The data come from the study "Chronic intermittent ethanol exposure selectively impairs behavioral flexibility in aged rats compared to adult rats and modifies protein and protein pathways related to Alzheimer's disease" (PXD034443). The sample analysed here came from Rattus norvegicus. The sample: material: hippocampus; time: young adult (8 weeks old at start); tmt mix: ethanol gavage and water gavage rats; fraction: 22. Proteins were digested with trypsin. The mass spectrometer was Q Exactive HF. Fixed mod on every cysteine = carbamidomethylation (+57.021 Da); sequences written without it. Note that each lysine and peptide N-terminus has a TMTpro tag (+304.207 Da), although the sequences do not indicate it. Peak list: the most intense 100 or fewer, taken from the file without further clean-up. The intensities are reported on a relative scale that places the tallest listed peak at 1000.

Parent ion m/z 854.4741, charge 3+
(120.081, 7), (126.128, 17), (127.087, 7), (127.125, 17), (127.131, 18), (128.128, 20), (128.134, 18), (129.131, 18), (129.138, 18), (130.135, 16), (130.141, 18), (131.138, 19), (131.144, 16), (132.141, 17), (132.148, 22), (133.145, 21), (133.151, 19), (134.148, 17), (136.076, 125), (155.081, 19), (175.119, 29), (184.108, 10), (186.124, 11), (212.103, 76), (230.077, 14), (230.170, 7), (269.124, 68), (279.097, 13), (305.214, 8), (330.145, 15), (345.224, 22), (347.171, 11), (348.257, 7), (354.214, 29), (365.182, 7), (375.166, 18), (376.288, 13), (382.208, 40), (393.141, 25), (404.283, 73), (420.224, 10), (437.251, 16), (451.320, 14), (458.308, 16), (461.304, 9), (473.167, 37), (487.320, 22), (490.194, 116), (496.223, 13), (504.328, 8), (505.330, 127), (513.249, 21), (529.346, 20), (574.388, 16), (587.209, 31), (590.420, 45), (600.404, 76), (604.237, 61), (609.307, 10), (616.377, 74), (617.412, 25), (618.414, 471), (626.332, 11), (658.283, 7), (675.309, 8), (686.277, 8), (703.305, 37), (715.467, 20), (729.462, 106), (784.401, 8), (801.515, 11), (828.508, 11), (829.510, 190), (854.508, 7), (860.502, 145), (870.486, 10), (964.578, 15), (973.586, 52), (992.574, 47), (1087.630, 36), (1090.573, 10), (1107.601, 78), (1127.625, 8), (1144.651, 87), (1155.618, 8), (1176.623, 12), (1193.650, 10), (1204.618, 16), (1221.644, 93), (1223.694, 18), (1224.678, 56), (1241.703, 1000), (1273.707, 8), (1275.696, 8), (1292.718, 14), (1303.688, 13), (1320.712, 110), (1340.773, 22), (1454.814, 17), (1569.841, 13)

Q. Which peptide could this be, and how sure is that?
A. VTLPNYDNVPGNLMLSALGLR 0.99

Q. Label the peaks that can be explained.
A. 1241.703 [y12]; 618.414 [b3]; 829.510 [b5]; 860.502 [y8]; 505.330 [b2]; 136.076 [imm. Y]; 490.194 [internal-PNYD]; 1320.712 [b9]; 729.462 [y7]; 1221.644 [b8]; 1144.651 [y11]; 1107.601 [b7]; 600.404 [b3-H2O]; 212.103 [internal-PN]; 616.377 [y6]; 404.283 [b1]; 269.124 [internal-PGN]; 604.237 [internal-PNYDN]; 1224.678 [y12-NH3]; 973.586 [y9]; 992.574 [b6]; 590.420 [a3]; 382.208 [internal-PGNL]; 703.305 [internal-PNYDNV]; 1087.630 [y10]; 175.119 [y1]; 393.141 [internal-NYD]; 487.320 [b2-H2O]; 1340.773 [y13]; 132.148 [reporter ion]; 345.224 [y3]; 133.145 [reporter ion]; 513.249 [internal-PGNLM]; 529.346 [y5]; 128.128 [reporter ion]; 715.467 [b4]; 155.081 [internal-PG]; 133.151 [reporter ion]; 131.138 [reporter ion]; 375.166 [internal-PNY]; 1223.694 [y12-H2O]; 129.138 [reporter ion]; 128.134 [reporter ion]; 130.141 [reporter ion]; 127.131 [reporter ion]; 129.131 [reporter ion]; 126.128 [reporter ion]; 127.125 [reporter ion]; 1454.814 [y14]; 132.141 [reporter ion]; 134.148 [reporter ion]; 131.144 [reporter ion]; 130.135 [reporter ion]; 1204.618 [b8-NH3]; 458.308 [y4]; 964.578 [a6]; 1292.718 [a9]; 230.077 [internal-DN]; 279.097 [internal-YD]; 1303.688 [b9-NH3]; 1569.841 [y15]; 376.288 [a1]; 626.332 [internal-PGNLML]; 801.515 [a5]; 1090.573 [b7-NH3]; 1193.650 [a8]; 184.108 [internal-PN-CO]; 305.214 [cleaved tag]; 1127.625 [y11-NH3]; 127.087 [internal-PG-CO]

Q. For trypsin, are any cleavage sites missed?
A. The peptide contains none.

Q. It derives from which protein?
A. Similar to CLIP-170-related protein (Predicted) (Clip3, A6J9W1), residues 275 to 295.

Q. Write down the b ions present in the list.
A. b1, b2, b3, b4, b5, b6, b7, b8 and b9.

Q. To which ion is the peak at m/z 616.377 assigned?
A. The peak at m/z 616.377 is y6: the last 6 residues (SALGLR), charge 1+.